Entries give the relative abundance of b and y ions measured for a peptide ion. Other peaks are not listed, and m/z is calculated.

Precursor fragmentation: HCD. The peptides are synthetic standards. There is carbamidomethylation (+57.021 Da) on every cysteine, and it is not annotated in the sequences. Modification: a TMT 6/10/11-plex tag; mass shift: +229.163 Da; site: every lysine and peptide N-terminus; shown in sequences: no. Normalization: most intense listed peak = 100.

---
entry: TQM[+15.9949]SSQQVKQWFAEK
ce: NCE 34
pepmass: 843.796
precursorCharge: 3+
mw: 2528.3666
mz: [331.218,376.276,459.276,505.318,576.355,606.312,697.913,723.424,746.913,747.448,810.943,875.506,903.982,908.435,909.503,919.022,962.538,977.516,1013.035,1036.056,1037.562,1077.556,1100.085,1394.820]
int: [44.0,100.0,36.0,38.0,76.0,7.0,52.0,94.0,41.0,41.0,47.0,19.0,21.0,7.0,68.0,39.0,31.0,10.0,7.0,7.0,37.0,11.0,6.0,6.0]
annotation: ["b1","y1","b2","y2","y3","b3","y7++","y4","b9++","y8++","b10++","y10++","b11++","b6","y5","y11++","y12++","b12++","b13++","y13++","y6","b14++","y14++","y7"]

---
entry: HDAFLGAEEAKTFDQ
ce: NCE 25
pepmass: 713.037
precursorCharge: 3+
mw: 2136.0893
mz: [147.076,262.103,277.150,350.684,407.226,409.172,435.737,471.256,482.256,510.219,535.777,553.293,600.298,635.817,700.362,813.446,814.446,864.970,867.477,870.467,938.514,941.504,996.017,1067.557,1070.547,1196.600,1324.658]
int: [47.0,33.0,9.0,30.0,26.0,9.0,68.0,38.0,7.0,12.0,60.0,8.0,42.0,34.0,24.0,19.0,100.0,33.0,24.0,9.0,41.0,10.0,39.0,17.0,5.0,12.0,9.0]
annotation: ["y1","y2","b3++","b4++","b5++","y3","b6++","b7++","b2","y4","b8++","b3","b9++","b10++","b4","b5","b11++","b12++","y5","b6","y6","b7","b14++","y7","b8","y8","y10"]

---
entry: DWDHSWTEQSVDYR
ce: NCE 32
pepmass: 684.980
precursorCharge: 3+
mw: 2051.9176
mz: [175.119,338.182,345.197,392.185,435.701,453.209,528.740,531.276,552.278,579.264,635.789,639.310,643.786,646.303,704.318,707.815,751.331,767.368,783.362,858.379,870.394,896.411,997.458,1056.474,1183.538,1270.570]
int: [8.0,100.0,6.0,41.0,51.0,5.0,8.0,3.0,5.0,7.0,2.0,18.0,10.0,53.0,2.0,8.0,5.0,17.0,15.0,8.0,11.0,20.0,32.0,2.0,12.0,6.0]
annotation: ["y1","y2","b1","b4++","b5++","y3","b6++","b2","y4","b7++","y10++","y5","b8++","b3","y11++","b9++","b10++","y6","b4","b12++","b5","y7","y8","b6","y9","y10"]

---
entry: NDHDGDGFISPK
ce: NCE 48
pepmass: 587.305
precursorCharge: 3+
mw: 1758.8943
mz: [237.168,298.653,344.213,356.167,376.276,384.677,442.191,459.240,470.702,473.328,560.361,596.299,673.445,711.326,883.374,940.396]
int: [12.0,30.0,14.0,57.0,65.0,24.0,40.0,100.0,18.0,50.0,17.0,10.0,2.0,7.0,5.0,4.0]
annotation: ["y2++","b3++","b1","b4++","y1","b5++","b6++","b2","b7++","y2","y3","b3","y4","b4","b6","b7"]

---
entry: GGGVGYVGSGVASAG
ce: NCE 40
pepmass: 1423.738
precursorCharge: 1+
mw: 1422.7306
mz: [147.076,287.192,344.213,401.235,500.303,557.324,720.388,819.456,876.478,963.510,1020.531,1119.600]
int: [1.0,17.0,17.0,65.0,50.0,100.0,51.0,13.0,9.0,8.0,9.0,2.0]
annotation: ["y2","b1","b2","b3","b4","b5","b6","b7","b8","b9","b10","b11"]